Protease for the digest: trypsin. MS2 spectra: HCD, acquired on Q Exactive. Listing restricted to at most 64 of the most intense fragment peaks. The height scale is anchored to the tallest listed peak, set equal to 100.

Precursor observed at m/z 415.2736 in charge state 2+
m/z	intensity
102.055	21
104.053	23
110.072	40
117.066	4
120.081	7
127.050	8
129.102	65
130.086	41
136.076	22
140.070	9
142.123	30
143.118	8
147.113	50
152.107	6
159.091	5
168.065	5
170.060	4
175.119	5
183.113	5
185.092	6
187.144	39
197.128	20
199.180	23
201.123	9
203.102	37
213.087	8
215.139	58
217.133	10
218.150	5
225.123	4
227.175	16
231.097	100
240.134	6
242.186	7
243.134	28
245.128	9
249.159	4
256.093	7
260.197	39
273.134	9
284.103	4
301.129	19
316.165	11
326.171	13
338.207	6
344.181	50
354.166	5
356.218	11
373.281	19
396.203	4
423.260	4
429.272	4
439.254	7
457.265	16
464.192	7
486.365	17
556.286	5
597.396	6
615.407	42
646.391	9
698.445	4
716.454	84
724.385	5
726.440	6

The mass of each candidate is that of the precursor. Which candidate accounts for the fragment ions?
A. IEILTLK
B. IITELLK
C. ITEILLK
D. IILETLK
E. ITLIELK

ITEILLK, choice C.

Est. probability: 95%
Fragment assignments: 231.097 internal TE | 716.454 y6 | 129.102 y1-H2O | 215.139 b2 | 344.181 b3 | 147.113 y1 | 615.407 y5 | 130.086 y1-NH3 | 260.197 y2 | 187.144 a2 | 203.102 internal TE-CO | 243.134 internal EI | 199.180 internal IL-CO | 102.055 Imm-E | 197.128 b2-H2O | 373.281 y3 | 486.365 y4 | 457.265 b4 | 227.175 internal IL | 326.171 b3-H2O | 356.218 internal EIL | 213.087 internal TE-H2O | 242.186 y2-H2O | 439.254 b4-H2O | 597.396 y5-H2O | 338.207 internal EIL-H2O | 225.123 internal EI-H2O | 429.272 a4 | 698.445 y6-H2O